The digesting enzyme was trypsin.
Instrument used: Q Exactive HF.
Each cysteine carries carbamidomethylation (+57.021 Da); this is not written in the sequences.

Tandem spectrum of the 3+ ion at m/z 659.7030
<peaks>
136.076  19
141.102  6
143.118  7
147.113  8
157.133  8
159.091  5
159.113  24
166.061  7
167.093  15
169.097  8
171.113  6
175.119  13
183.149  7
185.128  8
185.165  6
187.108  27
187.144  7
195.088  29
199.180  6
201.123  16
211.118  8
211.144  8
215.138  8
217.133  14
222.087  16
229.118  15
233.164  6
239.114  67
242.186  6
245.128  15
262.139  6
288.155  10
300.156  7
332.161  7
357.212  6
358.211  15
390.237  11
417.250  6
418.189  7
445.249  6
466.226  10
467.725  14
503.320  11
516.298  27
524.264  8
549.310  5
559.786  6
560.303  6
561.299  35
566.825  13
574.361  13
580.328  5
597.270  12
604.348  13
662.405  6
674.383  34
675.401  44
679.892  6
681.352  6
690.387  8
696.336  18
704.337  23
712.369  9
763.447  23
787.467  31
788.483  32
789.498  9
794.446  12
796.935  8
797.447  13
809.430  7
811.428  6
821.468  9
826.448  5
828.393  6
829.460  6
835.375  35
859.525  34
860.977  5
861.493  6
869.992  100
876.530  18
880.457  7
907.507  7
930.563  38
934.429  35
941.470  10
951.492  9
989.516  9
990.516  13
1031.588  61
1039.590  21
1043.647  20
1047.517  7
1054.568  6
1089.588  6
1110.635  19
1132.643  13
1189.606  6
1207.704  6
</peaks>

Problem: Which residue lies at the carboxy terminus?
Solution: Lysine, i.e. K.

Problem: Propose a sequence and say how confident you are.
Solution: THPPAAEMVLAAITALKDK
Posterior probability: 0.90

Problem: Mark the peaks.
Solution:
141.102  internal PA-CO
147.113  y1
157.133  internal LA-CO
169.097  internal PA
185.128  internal LA
187.108  y3-NH3²⁺
187.144  internal IT-CO
211.118  a2
215.138  internal IT
239.114  b2
242.186  internal LK
262.139  y2
288.155  b6²⁺
357.212  internal LKD
390.237  y3
418.189  b8²⁺
466.226  internal PPAAE
467.725  b9²⁺
503.320  y4
524.264  b10²⁺
559.786  b11²⁺
574.361  y5
580.328  y17³⁺
597.270  internal PPAAEM
675.401  y6
704.337  b7
788.483  y7
821.468  y16²⁺
835.375  b8
859.525  y8
860.977  y17-H2O²⁺
869.992  y17²⁺
930.563  y9
1043.647  y10
1047.517  b10
1189.606  b12